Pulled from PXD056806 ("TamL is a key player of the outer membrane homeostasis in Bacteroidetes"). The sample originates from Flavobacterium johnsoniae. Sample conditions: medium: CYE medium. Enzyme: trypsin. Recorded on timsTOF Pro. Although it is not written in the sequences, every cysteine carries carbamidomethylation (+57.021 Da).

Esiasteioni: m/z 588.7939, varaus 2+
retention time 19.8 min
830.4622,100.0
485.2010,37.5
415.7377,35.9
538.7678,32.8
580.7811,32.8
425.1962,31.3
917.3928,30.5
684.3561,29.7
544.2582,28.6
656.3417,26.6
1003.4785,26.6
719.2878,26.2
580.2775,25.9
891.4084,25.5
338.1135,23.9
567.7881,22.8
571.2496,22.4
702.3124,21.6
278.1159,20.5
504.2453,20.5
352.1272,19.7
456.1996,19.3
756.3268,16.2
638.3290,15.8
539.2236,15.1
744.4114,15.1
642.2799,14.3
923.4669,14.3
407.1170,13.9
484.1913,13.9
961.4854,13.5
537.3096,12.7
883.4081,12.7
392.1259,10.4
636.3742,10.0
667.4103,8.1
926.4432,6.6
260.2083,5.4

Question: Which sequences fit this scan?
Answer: TNMHGVNYIK (secure)

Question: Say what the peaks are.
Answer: y7²⁺ 415.7377, MHGV internal 425.1962, b4 484.1913, y4 537.3096, prec-NH3²⁺ 580.2775, prec-NH3²⁺ isotope 580.7811, y5 636.3742, y7 830.4622, b8 917.3928, y8 961.4854

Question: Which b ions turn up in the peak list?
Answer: b4 and b8.

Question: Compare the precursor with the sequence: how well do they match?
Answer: From the calculated m/z, 588.7951, an error of -2.1 ppm follows.

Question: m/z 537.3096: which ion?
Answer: m/z 537.3096 = y4; the last 4 residues (NYIK), charge 1+.